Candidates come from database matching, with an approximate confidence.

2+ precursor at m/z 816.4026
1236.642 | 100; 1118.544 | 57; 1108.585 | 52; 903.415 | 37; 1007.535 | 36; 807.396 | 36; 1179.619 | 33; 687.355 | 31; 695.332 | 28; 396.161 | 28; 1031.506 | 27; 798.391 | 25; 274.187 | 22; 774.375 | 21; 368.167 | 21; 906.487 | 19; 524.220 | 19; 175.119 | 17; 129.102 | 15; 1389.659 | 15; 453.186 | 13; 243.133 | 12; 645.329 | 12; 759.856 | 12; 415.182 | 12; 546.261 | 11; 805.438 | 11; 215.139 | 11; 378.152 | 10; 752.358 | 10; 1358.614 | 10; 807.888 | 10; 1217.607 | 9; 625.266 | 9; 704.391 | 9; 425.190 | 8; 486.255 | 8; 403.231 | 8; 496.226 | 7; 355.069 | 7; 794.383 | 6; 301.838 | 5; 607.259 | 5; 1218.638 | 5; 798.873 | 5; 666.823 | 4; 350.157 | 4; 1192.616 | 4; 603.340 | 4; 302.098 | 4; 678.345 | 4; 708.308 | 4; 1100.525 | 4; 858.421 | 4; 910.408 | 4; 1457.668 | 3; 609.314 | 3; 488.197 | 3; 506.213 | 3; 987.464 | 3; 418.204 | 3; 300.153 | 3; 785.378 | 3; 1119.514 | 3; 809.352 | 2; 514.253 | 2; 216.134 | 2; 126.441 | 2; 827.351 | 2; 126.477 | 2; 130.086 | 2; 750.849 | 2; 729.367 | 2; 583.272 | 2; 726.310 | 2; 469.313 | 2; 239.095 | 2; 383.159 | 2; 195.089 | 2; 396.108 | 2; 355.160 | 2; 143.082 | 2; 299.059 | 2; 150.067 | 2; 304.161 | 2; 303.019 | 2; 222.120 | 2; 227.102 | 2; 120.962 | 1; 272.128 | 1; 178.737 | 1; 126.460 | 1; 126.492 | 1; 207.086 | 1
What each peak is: y12 (1236.64); y10 (1108.59); y9 (1007.54); prec-H2O^2 (807.40); y11 (1179.62); y13^2 (687.36); b5 (396.16); y2 (274.19); a5 (368.17); y8 (906.49); b7 (524.22); y1 (175.12); b6 (453.19); y7 (805.44); b5-H2O (378.15); b15 (1358.61); prec-NH3^2 (807.89); b8 (625.27); y6 (704.39); a6 (425.19); y3 (403.23); a7 (496.23); b8-H2O (607.26); y12-H2O (1218.64); y5 (603.34); y13-H2O^2 (678.35); b9-H2O (708.31); b11-H2O (910.41); b16 (1457.67); b7-H2O (506.21); b10-H2O (809.35); b10 (827.35); b9 (726.31); HG internal (195.09)
Rank 1: GGGSHGATTTTTSIEVR (0.99)
PTMs: none
Bonds covered: 12 of 16
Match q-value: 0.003
Protein match: Armadillo-like helical domain-containing protein (SMACR_08114, A0A8S8ZCU3)
Taxon: Sordaria macrospora
Precursor neutral mass: 1630.791 Da
Residues whose order the peaks leave open: G1-S4, S13-I14
Apparently also in the isolation window: LEGDVSKEEVQNER (2+), giving b2 (243.13); b3 (300.15); y2 (304.16); b4 (415.18); y3 (418.20); b5 (514.25); y4 (546.26); y5 (645.33); y6 (774.38); b8 (858.42); y7 (903.42); b9 (987.46); y8 (1031.51); y9 (1118.54); y10 (1217.61); y12 (1389.66)

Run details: Taxonomy: Sordaria macrospora. The protease used was trypsin.